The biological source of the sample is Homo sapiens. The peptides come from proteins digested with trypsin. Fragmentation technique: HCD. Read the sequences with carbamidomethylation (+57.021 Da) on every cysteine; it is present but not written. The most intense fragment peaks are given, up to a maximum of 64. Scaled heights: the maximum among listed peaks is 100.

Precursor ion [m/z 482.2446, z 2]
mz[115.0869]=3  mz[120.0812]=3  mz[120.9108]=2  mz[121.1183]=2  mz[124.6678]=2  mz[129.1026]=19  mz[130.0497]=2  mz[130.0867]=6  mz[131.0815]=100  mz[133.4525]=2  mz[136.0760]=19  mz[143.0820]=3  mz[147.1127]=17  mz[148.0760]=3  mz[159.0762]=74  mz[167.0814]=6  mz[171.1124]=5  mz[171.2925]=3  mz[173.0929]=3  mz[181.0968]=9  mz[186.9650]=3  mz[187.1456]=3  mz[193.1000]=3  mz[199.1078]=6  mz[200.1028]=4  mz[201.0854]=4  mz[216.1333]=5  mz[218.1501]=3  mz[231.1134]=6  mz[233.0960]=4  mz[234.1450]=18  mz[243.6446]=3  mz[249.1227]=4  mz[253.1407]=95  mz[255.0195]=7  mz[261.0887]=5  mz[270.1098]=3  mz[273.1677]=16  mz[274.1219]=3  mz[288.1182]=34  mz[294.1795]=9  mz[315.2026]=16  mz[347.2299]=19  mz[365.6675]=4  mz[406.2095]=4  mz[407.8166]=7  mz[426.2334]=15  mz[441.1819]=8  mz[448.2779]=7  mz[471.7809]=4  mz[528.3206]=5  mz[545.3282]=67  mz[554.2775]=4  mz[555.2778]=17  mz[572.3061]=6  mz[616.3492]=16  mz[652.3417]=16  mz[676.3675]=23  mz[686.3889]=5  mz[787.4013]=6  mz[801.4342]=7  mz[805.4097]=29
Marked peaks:
m/z 147.1127: y1
m/z 234.1450: y2
m/z 347.2299: y3
m/z 448.2779: y4
m/z 545.3282: y5
m/z 273.1677: y5^2
m/z 676.3675: y6
m/z 805.4097: y7
m/z 159.0762: b2
m/z 288.1182: b3
m/z 129.1026: y1-H2O
m/z 130.0867: y1-NH3
m/z 216.1333: y2-H2O
m/z 787.4013: y7-H2O
m/z 270.1098: b3-H2O
m/z 131.0815: a2
m/z 171.1124: internal PT-CO
m/z 173.0929: internal AE-CO
m/z 181.0968: internal PT-H2O
m/z 199.1078: internal PT
m/z 201.0854: internal AE
m/z 233.0960: internal EM-CO
m/z 261.0887: internal EM
Candidate: SAEMPTISK
Confidence in the match: 99%
Calculated monoisotopic mass: 962.4743 Da; Matched intensity: 59%; From protein: Spermatogenic leucine zipper protein 1 (SPZ1, Q9BXG8); Organism: Homo sapiens; Measured neutral mass: 962.475 Da; Order taken from the database: S1-A2